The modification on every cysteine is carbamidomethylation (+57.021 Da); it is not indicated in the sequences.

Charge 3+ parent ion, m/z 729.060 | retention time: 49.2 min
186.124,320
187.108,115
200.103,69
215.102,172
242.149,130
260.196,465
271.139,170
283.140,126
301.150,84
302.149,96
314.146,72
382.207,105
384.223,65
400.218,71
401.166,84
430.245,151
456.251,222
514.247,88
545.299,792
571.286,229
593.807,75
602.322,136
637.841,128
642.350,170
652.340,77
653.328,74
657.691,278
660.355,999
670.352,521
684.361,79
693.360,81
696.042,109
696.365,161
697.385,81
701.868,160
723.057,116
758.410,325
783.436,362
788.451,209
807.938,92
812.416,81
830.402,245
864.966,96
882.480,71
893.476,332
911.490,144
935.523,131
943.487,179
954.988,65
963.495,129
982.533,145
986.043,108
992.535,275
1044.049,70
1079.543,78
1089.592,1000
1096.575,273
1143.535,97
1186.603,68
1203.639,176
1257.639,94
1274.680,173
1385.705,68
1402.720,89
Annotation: 186.12 is internal GK; 187.11 is a2; 200.10 is internal QA; 215.10 is b2; 242.15 is internal IQ; 260.20 is y2; 271.14 is internal GNV; 283.14 is internal ANP; 301.15 is internal DGK; 302.15 is internal PGF; 314.15 is internal QAN; 382.21 is b4-18; 384.22 is internal GNVI; 400.22 is b4; 401.17 is internal PSSE; 430.25 is internal PGFK; 456.25 is b9^2; 514.25 is internal PSSEI; 545.30 is y10^2; 571.29 is b6; 593.81 is y11-17^2; 602.32 is y11^2; 637.84 is y12^2; 642.35 is y6-18; 652.34 is b7-18; 653.33 is b7-17; 657.69 is y19^3; 660.36 is y6; 670.35 is b7; 693.36 is y13-17^2; 701.87 is y13^2; 723.06 is precursor-18^3; 758.41 is y14^2; 783.44 is b8; 788.45 is y7; 807.94 is y15^2; 864.97 is y16^2; 893.48 is y17^2; 911.49 is b9; 935.52 is y8; 963.50 is b19^2; 982.53 is b10; 986.04 is y19^2; 992.54 is y9; 1079.54 is b11-17; 1089.59 is y10; 1096.58 is b11; 1186.60 is y11-17; 1203.64 is y11; 1257.64 is y12-17; 1274.68 is y12; 1385.71 is y13-17; 1402.72 is y13
Candidates, best first:
- VDGKGNVIQANPGFKPSSEIK, probability 99%
Formula: C96H157N27O31
Explained intensity: 90%
Backbone bonds with an ion: 14 of 20
Observed mass: 2184.158 Da
Residues the ladder does not order: V1-D2, G3-K4, P16-E19, I20-K21

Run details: The digesting enzyme was trypsin.